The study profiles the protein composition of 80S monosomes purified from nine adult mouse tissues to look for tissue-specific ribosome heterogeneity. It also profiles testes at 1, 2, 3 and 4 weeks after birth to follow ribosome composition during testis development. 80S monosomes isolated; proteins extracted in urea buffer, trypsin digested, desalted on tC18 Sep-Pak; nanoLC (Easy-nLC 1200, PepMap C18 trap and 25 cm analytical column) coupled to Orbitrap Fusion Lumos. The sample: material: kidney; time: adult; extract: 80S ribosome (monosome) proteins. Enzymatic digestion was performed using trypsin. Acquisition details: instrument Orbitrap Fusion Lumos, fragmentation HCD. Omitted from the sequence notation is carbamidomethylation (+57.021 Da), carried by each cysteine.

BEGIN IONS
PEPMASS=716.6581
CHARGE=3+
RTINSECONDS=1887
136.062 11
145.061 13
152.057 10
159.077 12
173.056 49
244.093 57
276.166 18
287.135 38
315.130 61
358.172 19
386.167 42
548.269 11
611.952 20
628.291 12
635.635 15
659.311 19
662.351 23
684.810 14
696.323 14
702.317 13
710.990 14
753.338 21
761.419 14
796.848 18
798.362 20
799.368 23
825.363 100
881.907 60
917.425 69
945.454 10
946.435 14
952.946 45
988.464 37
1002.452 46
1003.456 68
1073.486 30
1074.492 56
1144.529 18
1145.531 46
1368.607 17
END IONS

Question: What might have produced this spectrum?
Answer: (carb)-EAAALGSHGSCSSEVEKETR
Confidence in the match: probable
Lower-ranked matches: n/a

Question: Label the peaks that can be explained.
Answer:
145.061  a1
173.056  b1
244.093  b2
276.166  y2
287.135  a3
315.130  b3
358.172  a4
386.167  b4
611.952  y17(3+)
635.635  y18(3+)
659.311  y19(3+)
662.351  y5
684.810  y12(2+)
710.990  precursor-17(3+)
753.338  y13(2+)
761.419  y6
796.848  y14(2+)
825.363  y15(2+)
881.907  y16(2+)
917.425  y17(2+)
952.946  y18(2+)
988.464  y19(2+)
1074.492  precursor(2+)
1368.607  y12